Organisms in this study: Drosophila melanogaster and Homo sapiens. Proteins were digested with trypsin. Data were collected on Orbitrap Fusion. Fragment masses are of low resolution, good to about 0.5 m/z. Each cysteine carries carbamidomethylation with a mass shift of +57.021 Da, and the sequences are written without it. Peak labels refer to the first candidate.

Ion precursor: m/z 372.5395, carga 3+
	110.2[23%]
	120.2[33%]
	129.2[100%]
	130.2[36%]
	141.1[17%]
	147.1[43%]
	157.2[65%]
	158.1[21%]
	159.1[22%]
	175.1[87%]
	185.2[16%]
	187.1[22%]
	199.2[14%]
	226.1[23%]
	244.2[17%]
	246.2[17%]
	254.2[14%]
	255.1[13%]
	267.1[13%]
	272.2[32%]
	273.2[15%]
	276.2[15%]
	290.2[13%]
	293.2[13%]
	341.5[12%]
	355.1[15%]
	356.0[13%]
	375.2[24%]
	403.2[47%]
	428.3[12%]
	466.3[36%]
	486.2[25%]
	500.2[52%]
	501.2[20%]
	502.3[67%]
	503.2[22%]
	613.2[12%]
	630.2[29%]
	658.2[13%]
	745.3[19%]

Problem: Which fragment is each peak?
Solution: 175.1 y1, 290.2 y2, 403.2 y3, 502.3 y4, 630.2 y5, 745.3 y6, 466.3 y8^2, 185.2 b2, 486.2 b5, 157.2 a2, 503.2 y4 isotope

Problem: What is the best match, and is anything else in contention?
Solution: ALGEDKVIDR (99%)

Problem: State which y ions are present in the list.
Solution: y1, y2, y3, y4, y5, y6 and y8.

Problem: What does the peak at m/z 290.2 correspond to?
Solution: The peak at m/z 290.2 is the ion y2, which here means the last 2 residues (DR), charge 1+.